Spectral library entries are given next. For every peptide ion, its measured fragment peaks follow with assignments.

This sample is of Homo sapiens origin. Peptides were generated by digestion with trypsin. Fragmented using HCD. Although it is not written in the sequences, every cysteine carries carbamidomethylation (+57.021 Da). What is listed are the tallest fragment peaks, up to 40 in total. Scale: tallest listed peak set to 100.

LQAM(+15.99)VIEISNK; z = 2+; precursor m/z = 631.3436
Peak: 1020.537 / 88 <y9>
Peak: 1003.526 / 7
Peak: 958.532 / 11
Peak: 956.537 / 65 <y9-64>
Peak: 949.496 / 23 <y8>
Peak: 885.501 / 16 <y8-64>
Peak: 802.466 / 36 <y7>
Peak: 703.396 / 55 <y6>
Peak: 673.365 / 11
Peak: 614.325 / 22
Peak: 613.825 / 15
Peak: 609.763 / 10
Peak: 609.353 / 8
Peak: 599.847 / 8
Peak: 590.313 / 40 <y5>
Peak: 582.326 / 12
Peak: 581.824 / 8
Peak: 577.764 / 19
Peak: 565.796 / 25 <y10-18^2>
Peak: 560.279 / 15
Peak: 542.262 / 8 <b5-17>
Peak: 496.277 / 8
Peak: 461.272 / 32 <y4>
Peak: 460.219 / 9 <b4>
Peak: 429.179 / 10
Peak: 348.187 / 52 <y3>
Peak: 330.111 / 16
Peak: 318.147 / 15 <int(AM(+15.99)V)>
Peak: 313.185 / 29 <b3>
Peak: 261.154 / 20 <y2>
Peak: 242.149 / 100 <b2>
Peak: 226.120 / 10
Peak: 225.123 / 42 <b2-17>
Peak: 219.079 / 19 <int(AM(+15.99))>
Peak: 214.154 / 9 <a2>
Peak: 208.096 / 14
Peak: 147.112 / 10 <y1>
Peak: 138.055 / 18
Peak: 131.118 / 59
Peak: 129.102 / 24 <y1-18>
Assignment confidence: confident

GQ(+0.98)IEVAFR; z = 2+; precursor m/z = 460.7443
Peak: 734.419 / 46 <y6>
Peak: 621.335 / 100 <y5>
Peak: 603.323 / 10 <y5-18>
Peak: 492.293 / 92 <y4>
Peak: 429.198 / 5 <b4>
Peak: 401.204 / 2 <a4>
Peak: 393.224 / 44 <y3>
Peak: 376.198 / 2 <y3-17>
Peak: 367.712 / 2 <y6^2>
Peak: 354.164 / 2
Peak: 342.201 / 4 <int(IEV)>
Peak: 322.187 / 14 <y2>
Peak: 316.114 / 2
Peak: 314.208 / 2
Peak: 305.160 / 5 <y2-17>
Peak: 300.155 / 14 <b3>
Peak: 282.145 / 3 <b3-18>
Peak: 272.160 / 4 <a3>
Peak: 260.197 / 12
Peak: 254.150 / 3
Peak: 243.134 / 29 <int(Q(+0.98)I)>
Peak: 242.186 / 3
Peak: 225.123 / 2
Peak: 215.139 / 17 <int(Q(+0.98)I-28)>
Peak: 201.124 / 8
Peak: 197.128 / 4
Peak: 187.071 / 38 <b2>
Peak: 186.087 / 9
Peak: 175.119 / 14 <y1>
Peak: 173.128 / 3
Peak: 170.044 / 2 <b2-17>
Peak: 169.061 / 4 <b2-18>
Peak: 159.076 / 23 <a2>
Peak: 158.092 / 2 <y1-17>
Peak: 147.113 / 6
Peak: 141.066 / 18
Peak: 130.086 / 2
Peak: 129.102 / 4
Peak: 124.039 / 5
Peak: 120.081 / 2 <immonium F>
Assignment confidence: confident

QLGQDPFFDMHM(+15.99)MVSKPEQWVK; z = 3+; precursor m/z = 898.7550
Peak: 1231.652 / 18 <y10>
Peak: 1227.058 / 24 <y20^2>
Peak: 1134.517 / 21 <y18^2>
Peak: 1100.611 / 19 <y9>
Peak: 1085.502 / 46
Peak: 1085.006 / 28
Peak: 1077.005 / 95 <y17^2>
Peak: 1053.003 / 30
Peak: 1045.007 / 53 <y17-64^2>
Peak: 1030.452 / 16
Peak: 1001.543 / 46 <y8>
Peak: 962.942 / 17
Peak: 954.937 / 19
Peak: 930.939 / 16
Peak: 914.514 / 17 <y7>
Peak: 892.752 / 32 <precursor-18^3>
Peak: 881.408 / 18 <y14^2>
Peak: 871.420 / 19
Peak: 786.415 / 93 <y6>
Peak: 758.381 / 16 <y12^2>
Peak: 724.006 / 27
Peak: 718.339 / 16
Peak: 525.232 / 58 <b5-17>
Peak: 524.247 / 57 <b5-18>
Peak: 508.215 / 15
Peak: 507.223 / 44 <int(DPFF)>
Peak: 432.262 / 21 <y3>
Peak: 410.204 / 22 <b4-17>
Peak: 301.114 / 44 <int(GQD)>
Peak: 299.171 / 60 <b3>
Peak: 284.088 / 100
Peak: 245.129 / 18 <int(PF)>
Peak: 242.150 / 23 <b2>
Peak: 225.123 / 34 <b2-17>
Peak: 217.134 / 25 <int(PF-28)>
Peak: 214.155 / 66 <a2>
Peak: 197.129 / 54
Peak: 196.145 / 18
Peak: 186.087 / 56 <int(GQ)>
Peak: 129.066 / 18
Assignment confidence: fairly confident
Lower-ranked matches: QLGQDPFFDM(+15.99)HMMVSKPEQWVK [doubtful]